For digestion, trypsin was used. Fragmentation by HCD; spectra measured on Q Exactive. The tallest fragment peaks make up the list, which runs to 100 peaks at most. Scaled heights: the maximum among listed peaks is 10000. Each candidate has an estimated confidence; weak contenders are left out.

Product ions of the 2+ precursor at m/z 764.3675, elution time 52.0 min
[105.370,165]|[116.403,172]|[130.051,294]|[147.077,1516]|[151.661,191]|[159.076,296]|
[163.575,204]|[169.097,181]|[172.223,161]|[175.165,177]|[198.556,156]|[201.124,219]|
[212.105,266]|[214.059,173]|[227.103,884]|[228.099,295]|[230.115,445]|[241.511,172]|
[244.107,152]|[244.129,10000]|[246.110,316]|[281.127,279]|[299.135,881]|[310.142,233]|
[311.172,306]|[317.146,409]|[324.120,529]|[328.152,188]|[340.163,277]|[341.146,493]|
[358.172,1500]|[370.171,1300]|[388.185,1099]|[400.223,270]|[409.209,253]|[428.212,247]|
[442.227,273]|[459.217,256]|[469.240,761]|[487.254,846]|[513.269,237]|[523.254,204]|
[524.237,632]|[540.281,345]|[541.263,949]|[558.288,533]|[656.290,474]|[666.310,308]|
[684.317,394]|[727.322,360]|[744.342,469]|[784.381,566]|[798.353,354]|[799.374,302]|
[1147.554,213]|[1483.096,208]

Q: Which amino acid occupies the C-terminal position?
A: Q = glutamine.

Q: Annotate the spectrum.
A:
147.077	y1 +Q
244.129	y2 +P
358.172	y3 +N
784.381	y7
159.076	b2 +SA
246.110	b3 +S
317.146	b4 +A
388.185	b5 +A
487.254	b6 +V
558.288	b7 +A
744.342	b9 +AD
130.051	y1-NH3
227.103	y2-NH3
340.163	y3-H2O
341.146	y3-NH3
541.263	y5-NH3
228.099	b3-H2O
299.135	b4-H2O
370.171	b5-H2O
469.240	b6-H2O
540.281	b7-H2O
201.124	int(TV)
212.105	int(NP)
230.115	int(ASA)
310.142	int(PET-H2O)
311.172	int(VNP)
328.152	int(PET)

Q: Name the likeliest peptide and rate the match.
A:
1. SASAAVAADPETVNPQ, probability 98%

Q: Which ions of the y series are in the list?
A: y1, y2, y3 and y7.

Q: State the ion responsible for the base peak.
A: m/z 244.129 is identified as y2, representing the last 2 residues (PQ), charge 1+.

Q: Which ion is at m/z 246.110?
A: m/z: 246.110 | Ion: b3 | Description: the first 3 residues (SAS), charge 1+